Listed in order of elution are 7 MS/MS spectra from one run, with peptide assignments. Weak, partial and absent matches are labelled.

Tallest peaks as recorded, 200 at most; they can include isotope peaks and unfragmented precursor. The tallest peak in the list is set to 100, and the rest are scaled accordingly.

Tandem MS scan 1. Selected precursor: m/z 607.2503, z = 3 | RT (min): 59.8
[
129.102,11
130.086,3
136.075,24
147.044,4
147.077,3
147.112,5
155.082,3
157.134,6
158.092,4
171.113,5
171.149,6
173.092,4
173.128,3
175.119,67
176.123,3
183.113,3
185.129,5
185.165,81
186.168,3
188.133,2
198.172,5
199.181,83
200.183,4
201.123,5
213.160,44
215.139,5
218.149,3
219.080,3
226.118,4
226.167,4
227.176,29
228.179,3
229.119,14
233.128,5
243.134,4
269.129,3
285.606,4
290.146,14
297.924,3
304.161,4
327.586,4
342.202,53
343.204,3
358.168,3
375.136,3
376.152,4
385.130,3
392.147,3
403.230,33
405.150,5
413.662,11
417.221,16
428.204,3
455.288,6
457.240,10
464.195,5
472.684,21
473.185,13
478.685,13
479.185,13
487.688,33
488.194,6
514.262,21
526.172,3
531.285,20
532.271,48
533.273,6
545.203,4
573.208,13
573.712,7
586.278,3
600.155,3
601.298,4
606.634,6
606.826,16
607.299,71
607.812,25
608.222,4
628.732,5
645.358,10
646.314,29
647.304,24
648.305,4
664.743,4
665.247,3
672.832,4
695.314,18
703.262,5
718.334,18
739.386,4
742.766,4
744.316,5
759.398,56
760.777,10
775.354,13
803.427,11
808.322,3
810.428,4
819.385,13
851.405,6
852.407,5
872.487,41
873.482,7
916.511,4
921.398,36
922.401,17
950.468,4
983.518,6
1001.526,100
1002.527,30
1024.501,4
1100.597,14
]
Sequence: no confident match

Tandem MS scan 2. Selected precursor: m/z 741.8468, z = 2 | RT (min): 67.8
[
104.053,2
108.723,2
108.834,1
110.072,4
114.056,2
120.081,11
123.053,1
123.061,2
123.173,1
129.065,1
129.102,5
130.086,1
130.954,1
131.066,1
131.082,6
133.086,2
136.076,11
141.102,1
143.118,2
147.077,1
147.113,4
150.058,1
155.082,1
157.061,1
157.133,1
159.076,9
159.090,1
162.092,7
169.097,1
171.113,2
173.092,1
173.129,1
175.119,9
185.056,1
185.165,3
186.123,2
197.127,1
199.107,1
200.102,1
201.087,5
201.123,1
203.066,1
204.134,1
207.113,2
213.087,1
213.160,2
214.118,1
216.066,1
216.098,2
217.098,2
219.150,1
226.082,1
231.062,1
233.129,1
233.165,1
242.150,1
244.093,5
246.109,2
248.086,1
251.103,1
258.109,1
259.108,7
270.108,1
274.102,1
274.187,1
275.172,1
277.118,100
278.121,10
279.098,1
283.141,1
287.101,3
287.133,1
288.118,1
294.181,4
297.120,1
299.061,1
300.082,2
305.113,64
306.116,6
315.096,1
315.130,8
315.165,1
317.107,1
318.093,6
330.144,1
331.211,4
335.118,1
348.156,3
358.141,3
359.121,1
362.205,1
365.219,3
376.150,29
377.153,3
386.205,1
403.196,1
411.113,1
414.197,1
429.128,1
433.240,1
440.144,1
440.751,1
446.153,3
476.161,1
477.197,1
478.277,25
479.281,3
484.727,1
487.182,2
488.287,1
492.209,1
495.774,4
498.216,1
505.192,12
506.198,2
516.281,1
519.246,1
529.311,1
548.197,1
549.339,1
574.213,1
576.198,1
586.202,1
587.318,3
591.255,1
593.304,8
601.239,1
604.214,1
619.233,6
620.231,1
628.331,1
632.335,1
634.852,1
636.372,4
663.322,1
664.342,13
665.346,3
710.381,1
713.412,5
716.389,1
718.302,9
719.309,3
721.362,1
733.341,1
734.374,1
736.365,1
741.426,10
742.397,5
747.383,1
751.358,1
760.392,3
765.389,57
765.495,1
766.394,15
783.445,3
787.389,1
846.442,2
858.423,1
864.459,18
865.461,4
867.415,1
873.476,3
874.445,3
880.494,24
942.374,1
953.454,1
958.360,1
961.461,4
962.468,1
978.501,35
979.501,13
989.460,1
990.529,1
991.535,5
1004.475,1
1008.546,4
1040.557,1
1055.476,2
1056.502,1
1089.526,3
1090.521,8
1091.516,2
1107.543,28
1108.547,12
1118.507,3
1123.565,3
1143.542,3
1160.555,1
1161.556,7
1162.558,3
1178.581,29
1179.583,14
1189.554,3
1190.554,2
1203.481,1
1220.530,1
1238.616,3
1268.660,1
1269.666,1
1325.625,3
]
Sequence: not identified

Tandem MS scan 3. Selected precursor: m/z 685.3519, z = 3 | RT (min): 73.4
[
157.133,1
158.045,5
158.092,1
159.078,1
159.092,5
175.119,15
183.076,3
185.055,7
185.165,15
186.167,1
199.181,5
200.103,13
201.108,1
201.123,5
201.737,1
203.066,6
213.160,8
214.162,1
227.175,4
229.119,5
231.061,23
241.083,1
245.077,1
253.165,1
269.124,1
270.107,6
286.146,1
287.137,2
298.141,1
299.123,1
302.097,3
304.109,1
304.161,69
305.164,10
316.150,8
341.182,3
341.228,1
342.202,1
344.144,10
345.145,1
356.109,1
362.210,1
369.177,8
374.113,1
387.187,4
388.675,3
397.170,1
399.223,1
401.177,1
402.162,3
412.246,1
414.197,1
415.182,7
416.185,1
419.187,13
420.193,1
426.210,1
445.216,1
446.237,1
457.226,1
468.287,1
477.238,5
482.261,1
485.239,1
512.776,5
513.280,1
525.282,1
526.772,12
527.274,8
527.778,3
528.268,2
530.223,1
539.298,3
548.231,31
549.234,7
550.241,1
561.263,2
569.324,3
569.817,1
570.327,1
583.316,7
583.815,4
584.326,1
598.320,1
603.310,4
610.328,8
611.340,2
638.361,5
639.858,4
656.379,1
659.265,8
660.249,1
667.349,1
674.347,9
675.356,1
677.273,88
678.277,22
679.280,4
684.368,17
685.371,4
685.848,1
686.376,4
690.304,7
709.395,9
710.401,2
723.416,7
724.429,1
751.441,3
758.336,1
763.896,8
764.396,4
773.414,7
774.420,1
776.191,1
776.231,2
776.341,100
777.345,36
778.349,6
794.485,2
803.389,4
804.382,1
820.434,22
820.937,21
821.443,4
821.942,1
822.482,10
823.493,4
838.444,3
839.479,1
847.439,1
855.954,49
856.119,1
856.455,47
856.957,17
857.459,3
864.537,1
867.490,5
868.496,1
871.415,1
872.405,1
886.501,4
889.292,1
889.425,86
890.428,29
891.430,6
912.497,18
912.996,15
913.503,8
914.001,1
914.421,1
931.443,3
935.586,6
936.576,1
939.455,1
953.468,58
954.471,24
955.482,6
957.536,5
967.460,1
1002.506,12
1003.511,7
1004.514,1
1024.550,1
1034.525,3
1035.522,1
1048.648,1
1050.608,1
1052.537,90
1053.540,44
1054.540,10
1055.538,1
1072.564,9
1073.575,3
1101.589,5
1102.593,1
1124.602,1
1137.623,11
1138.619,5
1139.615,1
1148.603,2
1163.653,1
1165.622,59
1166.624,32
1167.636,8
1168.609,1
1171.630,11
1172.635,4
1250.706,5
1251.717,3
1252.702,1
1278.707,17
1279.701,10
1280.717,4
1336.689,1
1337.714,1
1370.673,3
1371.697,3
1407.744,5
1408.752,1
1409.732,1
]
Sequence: NDIALRPGDVILVEEDER with an M+1 precursor (prob. 90%)
Theoretical neutral mass: 2052.0487 Da
Cleavages seen: 13 of 17
Annotated peaks: [(158.09, "y1-NH3"), (175.12, "y1"), (185.17, "int VI-CO"), (186.17, "int VI-CO M+1"), (199.18, "int IL-CO"), (201.12, "int DI-CO"), (213.16, "int VI"), (214.16, "int VI M+1"), (227.18, "int IL"), (229.12, "int DI"), (245.08, "int ED"), (270.11, "int PGD"), (287.14, "y2-NH3"), (304.16, "y2"), (305.16, "y2 M+1"), (341.23, "int ALR"), (342.20, "int LVE"), (369.18, "int PGDV"), (388.68, "y6^2"), (397.17, "b4-NH3"), (401.18, "y3-H2O"), (402.16, "y3-NH3"), (414.20, "b4"), (419.19, "y3"), (420.19, "y3 M+1"), (426.21, "int RPGD"), (445.22, "y7^2"), (482.26, "int PGDVI"), (530.22, "y4-H2O"), (548.23, "y4"), (549.23, "y4 M+1"), (550.24, "y4 M+2"), (659.27, "y5-H2O"), (660.25, "y5-NH3"), (677.27, "y5"), (678.28, "y5 M+1"), (679.28, "y5 M+2"), (758.34, "y6-H2O"), (763.90, "y13^2"), (764.40, "y13^2 M+1"), (776.34, "y6"), (777.35, "y6 M+1"), (778.35, "y6 M+2"), (820.43, "y14^2"), (820.94, "y14^2 M+1"), (821.44, "y14^2 M+2"), (821.94, "y14^2 M+3"), (847.44, "y15-NH3^2"), (855.95, "y15^2"), (856.46, "y15^2 M+1"), (856.96, "y15^2 M+2"), (857.46, "y15^2 M+3"), (871.42, "y7-H2O"), (872.41, "y7-NH3"), (889.43, "y7"), (890.43, "y7 M+1"), (891.43, "y7 M+2"), (912.50, "y16^2"), (913.00, "y16^2 M+1"), (913.50, "y16^2 M+2"), (914.00, "y16^2 M+3"), (1002.51, "y8"), (1003.51, "y8 M+1"), (1004.51, "y8 M+2"), (1034.53, "b10-NH3"), (1035.52, "b10-NH3 M+1"), (1370.67, "y12")]

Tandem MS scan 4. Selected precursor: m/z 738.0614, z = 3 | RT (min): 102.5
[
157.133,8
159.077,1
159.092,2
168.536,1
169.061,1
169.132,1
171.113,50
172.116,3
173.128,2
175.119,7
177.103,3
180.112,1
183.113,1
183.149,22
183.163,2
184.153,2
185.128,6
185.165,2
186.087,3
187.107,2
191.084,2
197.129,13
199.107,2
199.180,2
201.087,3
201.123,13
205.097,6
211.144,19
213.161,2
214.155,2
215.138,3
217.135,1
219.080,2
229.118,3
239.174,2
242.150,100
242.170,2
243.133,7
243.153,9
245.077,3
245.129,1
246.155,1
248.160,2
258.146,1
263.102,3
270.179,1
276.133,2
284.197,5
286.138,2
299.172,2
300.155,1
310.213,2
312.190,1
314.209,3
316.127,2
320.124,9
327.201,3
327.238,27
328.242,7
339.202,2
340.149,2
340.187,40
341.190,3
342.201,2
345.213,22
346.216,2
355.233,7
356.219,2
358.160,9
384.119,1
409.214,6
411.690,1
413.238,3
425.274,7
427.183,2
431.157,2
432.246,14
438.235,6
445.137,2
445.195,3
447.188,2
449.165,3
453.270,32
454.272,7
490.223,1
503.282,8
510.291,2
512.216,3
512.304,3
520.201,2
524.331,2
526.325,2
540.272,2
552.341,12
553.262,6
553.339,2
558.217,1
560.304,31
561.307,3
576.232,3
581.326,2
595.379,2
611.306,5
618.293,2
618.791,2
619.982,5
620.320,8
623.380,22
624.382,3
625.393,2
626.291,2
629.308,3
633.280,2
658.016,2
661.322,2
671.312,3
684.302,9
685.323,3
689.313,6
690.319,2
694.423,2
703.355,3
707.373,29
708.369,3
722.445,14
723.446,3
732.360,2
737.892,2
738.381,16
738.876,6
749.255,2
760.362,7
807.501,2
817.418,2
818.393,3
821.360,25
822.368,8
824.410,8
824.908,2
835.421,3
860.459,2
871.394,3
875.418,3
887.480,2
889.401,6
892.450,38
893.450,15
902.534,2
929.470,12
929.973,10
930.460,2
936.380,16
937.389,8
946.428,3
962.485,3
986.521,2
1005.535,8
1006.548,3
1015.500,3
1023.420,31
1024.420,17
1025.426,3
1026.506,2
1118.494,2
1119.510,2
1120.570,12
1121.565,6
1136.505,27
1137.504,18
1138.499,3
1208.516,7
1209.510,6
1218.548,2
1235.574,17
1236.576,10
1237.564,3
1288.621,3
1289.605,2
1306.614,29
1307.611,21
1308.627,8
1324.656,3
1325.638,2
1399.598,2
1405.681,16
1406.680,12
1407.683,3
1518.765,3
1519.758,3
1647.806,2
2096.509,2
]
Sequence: not identified
Seems to contain ions of: MSLDELAEGFDLGQFGASPTK (3+), giving b2 219.08, y2 248.16, y3 345.21, y4 432.25, b4 447.19, y5 503.28, y6 560.30, b5 576.23, b6 689.31, y7 707.37, b8 889.40, y9 892.45, y10 1005.54, y11 1120.57, b11 1208.52, y13 1324.66

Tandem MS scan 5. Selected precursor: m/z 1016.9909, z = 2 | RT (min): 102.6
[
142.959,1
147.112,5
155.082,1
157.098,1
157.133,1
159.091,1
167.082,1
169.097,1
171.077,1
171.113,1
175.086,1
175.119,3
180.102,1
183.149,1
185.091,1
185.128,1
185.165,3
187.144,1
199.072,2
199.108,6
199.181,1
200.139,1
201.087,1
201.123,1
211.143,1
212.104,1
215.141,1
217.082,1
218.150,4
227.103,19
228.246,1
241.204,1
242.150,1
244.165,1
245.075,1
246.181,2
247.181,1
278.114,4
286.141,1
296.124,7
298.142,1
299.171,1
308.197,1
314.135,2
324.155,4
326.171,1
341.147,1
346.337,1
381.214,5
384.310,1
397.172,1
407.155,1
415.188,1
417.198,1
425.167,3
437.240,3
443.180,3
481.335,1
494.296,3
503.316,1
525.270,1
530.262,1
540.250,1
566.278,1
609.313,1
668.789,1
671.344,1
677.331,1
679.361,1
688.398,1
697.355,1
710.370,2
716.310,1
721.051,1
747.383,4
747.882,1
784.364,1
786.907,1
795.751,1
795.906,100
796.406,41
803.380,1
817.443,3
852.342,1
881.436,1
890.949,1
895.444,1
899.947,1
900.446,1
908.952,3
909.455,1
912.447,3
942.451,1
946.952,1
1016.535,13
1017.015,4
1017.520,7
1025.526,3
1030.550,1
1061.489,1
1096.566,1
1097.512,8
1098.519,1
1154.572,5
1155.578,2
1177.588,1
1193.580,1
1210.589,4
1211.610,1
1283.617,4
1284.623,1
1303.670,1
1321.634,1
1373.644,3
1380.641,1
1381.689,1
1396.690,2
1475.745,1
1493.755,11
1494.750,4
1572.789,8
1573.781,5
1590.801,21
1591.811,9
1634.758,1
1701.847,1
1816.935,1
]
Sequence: not identified

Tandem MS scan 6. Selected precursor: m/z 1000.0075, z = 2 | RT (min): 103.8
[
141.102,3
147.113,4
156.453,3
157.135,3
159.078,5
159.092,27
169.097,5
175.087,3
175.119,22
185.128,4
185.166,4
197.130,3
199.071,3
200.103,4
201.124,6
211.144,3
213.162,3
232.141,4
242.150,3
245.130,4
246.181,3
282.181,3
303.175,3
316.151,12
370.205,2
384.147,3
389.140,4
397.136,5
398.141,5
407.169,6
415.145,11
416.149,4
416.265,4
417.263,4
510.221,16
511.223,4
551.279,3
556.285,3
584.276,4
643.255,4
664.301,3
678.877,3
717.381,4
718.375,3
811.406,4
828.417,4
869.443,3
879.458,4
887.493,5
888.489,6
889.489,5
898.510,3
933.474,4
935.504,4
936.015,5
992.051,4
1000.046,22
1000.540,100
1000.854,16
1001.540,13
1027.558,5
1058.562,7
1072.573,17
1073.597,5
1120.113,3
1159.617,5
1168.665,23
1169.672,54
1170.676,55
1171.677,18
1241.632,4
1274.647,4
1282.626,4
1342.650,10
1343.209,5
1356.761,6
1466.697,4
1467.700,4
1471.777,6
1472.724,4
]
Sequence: no confident match

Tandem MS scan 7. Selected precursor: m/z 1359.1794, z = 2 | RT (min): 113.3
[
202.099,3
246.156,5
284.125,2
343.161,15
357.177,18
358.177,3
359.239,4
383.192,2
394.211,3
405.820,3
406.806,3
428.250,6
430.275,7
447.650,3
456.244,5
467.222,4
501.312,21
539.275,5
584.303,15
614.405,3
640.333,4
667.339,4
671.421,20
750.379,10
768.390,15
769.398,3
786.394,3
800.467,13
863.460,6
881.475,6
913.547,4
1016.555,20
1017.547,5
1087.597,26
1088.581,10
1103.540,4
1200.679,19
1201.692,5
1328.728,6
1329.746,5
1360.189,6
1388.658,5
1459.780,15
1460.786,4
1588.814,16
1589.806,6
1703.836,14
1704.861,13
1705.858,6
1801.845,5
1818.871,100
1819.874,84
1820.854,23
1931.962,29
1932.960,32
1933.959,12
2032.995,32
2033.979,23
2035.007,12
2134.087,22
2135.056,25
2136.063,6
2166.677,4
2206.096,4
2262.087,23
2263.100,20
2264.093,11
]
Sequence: GALDTGATQINDEMKVACVEAIAGLAR (prob. 60%)
Annotated peaks: [(246.16, "y2"), (343.16, "int IND"), (357.18, "b4"), (358.18, "b4 M+1"), (359.24, "y3"), (671.42, "y7"), (800.47, "y8")]

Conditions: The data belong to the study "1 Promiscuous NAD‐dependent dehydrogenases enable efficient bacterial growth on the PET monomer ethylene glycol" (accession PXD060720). The sample comes from Paracoccus denitrificans SD1. Peptides were generated by digestion with trypsin. Setup: Orbitrap Exploris 480, HCD.